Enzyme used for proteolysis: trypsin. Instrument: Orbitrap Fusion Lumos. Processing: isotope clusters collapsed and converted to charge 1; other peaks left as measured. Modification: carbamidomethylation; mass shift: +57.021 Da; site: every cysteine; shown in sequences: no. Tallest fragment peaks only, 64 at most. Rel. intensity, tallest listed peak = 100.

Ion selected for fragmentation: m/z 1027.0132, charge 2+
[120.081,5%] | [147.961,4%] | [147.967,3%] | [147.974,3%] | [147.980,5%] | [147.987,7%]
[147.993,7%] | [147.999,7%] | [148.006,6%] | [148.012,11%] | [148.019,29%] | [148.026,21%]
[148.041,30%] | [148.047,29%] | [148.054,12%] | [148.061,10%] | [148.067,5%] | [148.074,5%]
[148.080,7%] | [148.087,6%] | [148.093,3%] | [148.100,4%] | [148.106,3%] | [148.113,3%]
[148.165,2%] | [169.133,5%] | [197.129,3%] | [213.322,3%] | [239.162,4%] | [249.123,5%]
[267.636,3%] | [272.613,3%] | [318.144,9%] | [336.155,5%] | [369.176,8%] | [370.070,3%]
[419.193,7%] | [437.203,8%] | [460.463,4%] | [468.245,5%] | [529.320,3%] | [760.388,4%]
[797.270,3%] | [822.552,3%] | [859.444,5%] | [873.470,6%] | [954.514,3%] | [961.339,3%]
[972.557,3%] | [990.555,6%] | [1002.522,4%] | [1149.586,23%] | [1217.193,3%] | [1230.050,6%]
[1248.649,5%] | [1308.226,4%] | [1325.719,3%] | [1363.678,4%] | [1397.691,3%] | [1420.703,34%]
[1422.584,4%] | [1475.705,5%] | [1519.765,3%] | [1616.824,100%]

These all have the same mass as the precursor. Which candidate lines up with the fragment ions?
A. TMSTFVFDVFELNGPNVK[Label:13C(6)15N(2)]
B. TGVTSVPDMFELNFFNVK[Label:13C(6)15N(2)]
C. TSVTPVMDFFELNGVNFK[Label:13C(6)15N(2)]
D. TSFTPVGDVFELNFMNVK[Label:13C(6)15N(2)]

The peptide is TSFTPVGDVFELNFMNVK[Label:13C(6)15N(2)] (D). Matching the b and y ions to the spectrum gives 0 for A, 0 for B, 0 for C and 12 for D.

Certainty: 0.99
Peaks accounted for: 120.08 is F immonium | 169.13 is int. PV-CO | 197.13 is int. PV | 249.12 is int. FT | 318.14 is b3-H2O | 336.16 is b3 | 369.18 is int. PVGD | 419.19 is b4-H2O | 437.20 is b4 | 468.25 is int. PVGDV | 760.39 is y6 | 859.44 is y15 2+ | 873.47 is y7 | 1002.52 is y8 | 1149.59 is y9 | 1248.65 is y10 | 1363.68 is y11 | 1420.70 is y12 | 1519.77 is y13 | 1616.82 is y14